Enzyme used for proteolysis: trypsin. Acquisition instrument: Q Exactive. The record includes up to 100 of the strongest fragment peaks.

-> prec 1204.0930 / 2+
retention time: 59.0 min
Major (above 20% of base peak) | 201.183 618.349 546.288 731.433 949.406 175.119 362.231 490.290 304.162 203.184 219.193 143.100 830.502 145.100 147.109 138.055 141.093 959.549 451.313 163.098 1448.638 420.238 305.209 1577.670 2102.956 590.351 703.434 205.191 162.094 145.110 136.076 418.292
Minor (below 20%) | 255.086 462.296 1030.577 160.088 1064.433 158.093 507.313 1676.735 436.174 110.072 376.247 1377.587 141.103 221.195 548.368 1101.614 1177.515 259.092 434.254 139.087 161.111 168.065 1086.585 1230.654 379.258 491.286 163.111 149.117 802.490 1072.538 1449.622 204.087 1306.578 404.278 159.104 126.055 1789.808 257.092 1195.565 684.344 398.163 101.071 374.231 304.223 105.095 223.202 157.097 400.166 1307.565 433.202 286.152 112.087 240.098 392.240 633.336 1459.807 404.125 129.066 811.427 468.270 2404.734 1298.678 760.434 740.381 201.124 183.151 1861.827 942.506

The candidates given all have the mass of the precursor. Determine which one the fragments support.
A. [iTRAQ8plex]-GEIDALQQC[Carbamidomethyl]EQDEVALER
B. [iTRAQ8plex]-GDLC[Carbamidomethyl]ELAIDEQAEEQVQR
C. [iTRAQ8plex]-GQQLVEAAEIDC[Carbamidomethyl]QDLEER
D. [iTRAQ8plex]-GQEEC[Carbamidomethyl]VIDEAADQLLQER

Chosen: C ([iTRAQ8plex]-GQQLVEAAEIDC[Carbamidomethyl]QDLEER). Matched b and y ions per candidate: 4 for A, 3 for B, 22 for C and 4 for D.

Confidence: 0.99
Peak assignments: 101.071 [Imm-Q], 112.087 [Imm-R-NH3], 158.093 [y1-NH3], 175.119 [y1], 259.092 [internal EE], 286.152 [y2-H2O], 304.162 [y2], 362.231 [b1], 404.125 [internal DC[Carbamidomethyl]Q], 433.202 [y3], 462.296 [a2], 490.290 [b2], 546.288 [y4], 590.351 [a3], 618.349 [b3], 703.434 [a4], 731.433 [b4], 830.502 [b5], 942.506 [b6-NH3], 949.406 [y7], 959.549 [b6], 1030.577 [b7], 1064.433 [y8], 1101.614 [b8], 1177.515 [y9], 1195.565 [parent-NH3^2], 1230.654 [b9], 1306.578 [y10], 1377.587 [y11], 1448.638 [y12], 1577.670 [y13], 1676.735 [y14], 1789.808 [y15]